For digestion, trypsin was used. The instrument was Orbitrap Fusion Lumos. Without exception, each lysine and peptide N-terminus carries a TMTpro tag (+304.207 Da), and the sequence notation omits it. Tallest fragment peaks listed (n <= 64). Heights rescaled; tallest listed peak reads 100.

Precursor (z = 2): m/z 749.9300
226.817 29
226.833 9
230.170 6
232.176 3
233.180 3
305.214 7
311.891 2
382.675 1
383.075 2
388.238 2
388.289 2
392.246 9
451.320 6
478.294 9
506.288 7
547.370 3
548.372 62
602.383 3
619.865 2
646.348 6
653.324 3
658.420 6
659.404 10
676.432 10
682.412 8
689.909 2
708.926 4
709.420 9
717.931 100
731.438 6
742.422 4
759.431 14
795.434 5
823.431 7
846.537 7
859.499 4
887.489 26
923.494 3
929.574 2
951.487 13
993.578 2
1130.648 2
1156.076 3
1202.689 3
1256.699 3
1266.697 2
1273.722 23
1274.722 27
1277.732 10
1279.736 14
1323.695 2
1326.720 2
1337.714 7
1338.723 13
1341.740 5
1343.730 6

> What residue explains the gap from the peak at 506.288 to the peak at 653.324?
The residue matching the gap of 147.036 is methionine (M) with oxidation, residue mass 147.035.

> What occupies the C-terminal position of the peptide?
K = lysine.

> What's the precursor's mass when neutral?
It comes to 1497.845 Da, via (m/z − 1.00728) × 2.

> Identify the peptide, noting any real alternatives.
- SNM[+15.9949]GIQPK (99%)

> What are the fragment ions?
tag ion = 305.214 | b1 = 392.246 | y1 = 451.320 | a2 = 478.294 | b2 = 506.288 | y2 = 548.372 | b4-CH4SO = 646.348 | b3 = 653.324 | y3-H2O = 658.420 | y3-NH3 = 659.404 | y3 = 676.432 | prec-CH4SO^2 = 717.931 | b5-CH4SO = 759.431 | a5 = 795.434 | b5 = 823.431 | y5 = 846.537 | b6-CH4SO = 887.489 | a6 = 923.494 | y6-CH4SO = 929.574 | b6 = 951.487 | y6 = 993.578